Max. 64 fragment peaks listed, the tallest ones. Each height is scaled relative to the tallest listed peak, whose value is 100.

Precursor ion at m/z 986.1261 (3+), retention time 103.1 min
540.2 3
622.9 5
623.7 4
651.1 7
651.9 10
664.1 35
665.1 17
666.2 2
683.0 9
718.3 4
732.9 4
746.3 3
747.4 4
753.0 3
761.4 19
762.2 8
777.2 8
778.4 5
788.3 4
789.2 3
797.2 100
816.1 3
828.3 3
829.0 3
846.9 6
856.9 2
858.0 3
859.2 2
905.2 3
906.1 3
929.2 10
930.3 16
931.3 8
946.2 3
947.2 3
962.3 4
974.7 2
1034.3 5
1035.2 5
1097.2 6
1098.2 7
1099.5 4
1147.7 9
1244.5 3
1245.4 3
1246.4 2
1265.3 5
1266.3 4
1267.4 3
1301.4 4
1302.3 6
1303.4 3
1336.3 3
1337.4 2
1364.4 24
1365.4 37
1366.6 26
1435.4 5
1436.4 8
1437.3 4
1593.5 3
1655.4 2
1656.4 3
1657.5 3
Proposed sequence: (tmt)-YFYDQC(triox)PAVAGYGPIEQLPDYNR
Est. probability: 0.85
PTMs: a TMT 6/10/11-plex tag on the N-terminus and trioxidation on C6 | Chemical formula: C131[13C]4H191N30[15N]O42S | Monoisotopic mass: 2955.3588 Da | Error: -0.8 ppm | Explained intensity: 50% | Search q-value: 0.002 | Taxon: Mus musculus | Precursor neutral mass: 2955.356 Da | Residues whose order the peaks leave open: Y1-F2, Y3-C6, P7-V9, P14-I15, E16-Q17, P19-R23
Fragment annotation: 664.1 [y5], 777.2 [y6], 1034.3 [y8], 1244.5 [y10], 651.1 [y11²⁺], 732.9 [y12²⁺], 761.4 [y13²⁺], 797.2 [y14²⁺], 930.3 [y17²⁺], 540.2 [b2], 1364.4 [b9], 1435.4 [b10], 828.3 [b12²⁺], 856.9 [b13²⁺], 929.2 [b5-NH3], 665.1 [y5 isotope]

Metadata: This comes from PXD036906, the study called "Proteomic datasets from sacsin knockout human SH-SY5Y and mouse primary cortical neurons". The analysed material came from Mus musculus. The digesting enzyme was trypsin. The fragments were produced by CID. Low-resolution MS/MS; allow 0.5 m/z on fragment masses.